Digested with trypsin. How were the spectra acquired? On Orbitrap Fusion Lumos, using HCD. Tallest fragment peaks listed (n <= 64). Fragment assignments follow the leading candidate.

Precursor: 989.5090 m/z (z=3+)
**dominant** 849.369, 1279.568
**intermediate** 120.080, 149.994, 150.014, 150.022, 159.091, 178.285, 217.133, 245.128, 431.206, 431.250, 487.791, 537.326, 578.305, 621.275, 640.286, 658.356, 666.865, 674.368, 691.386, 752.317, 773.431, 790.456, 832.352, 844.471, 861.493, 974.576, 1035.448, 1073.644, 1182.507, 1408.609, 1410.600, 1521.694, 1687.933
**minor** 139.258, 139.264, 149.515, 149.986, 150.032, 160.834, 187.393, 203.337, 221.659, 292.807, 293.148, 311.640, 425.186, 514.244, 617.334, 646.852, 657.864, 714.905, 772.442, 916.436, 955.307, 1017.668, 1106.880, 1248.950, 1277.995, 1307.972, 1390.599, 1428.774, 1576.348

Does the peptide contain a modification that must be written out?
Yes. Modification entry: carbamidomethylation on C25.

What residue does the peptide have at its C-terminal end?
R (arginine).

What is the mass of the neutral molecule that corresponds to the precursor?
(m/z − 1.00728) × 3 = 2965.505 Da.

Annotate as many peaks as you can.
621.275 = y6, 752.317 = y7, 849.369 = y8, 425.186 = y8++, 1035.448 = y9, 1182.507 = y10, 1279.568 = y11, 640.286 = y11++, 1408.609 = y12, 1521.694 = y13, 578.305 = b5, 691.386 = b6, 790.456 = b7, 861.493 = b8, 431.250 = b8++, 974.576 = b9, 487.791 = b9++, 1073.644 = b10, 537.326 = b10++, 666.865 = b13++, 1687.933 = b16, 844.471 = b16++, 1390.599 = y12-H2O, 772.442 = b7-H2O, 773.431 = b7-NH3, 657.864 = b13-H2O++, 658.356 = b13-NH3++, 1428.774 = b14-NH3, 217.133 = internal-PF-CO, 245.128 = internal-PF, 431.206 = internal-PFW, 120.080 = imm. F, 159.091 = imm. W

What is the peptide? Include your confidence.
QAHQLLVALVGDSLLEPFWPMGTGC[Carbamidomethyl]AR
ID confidence: 99%
Could also be: none close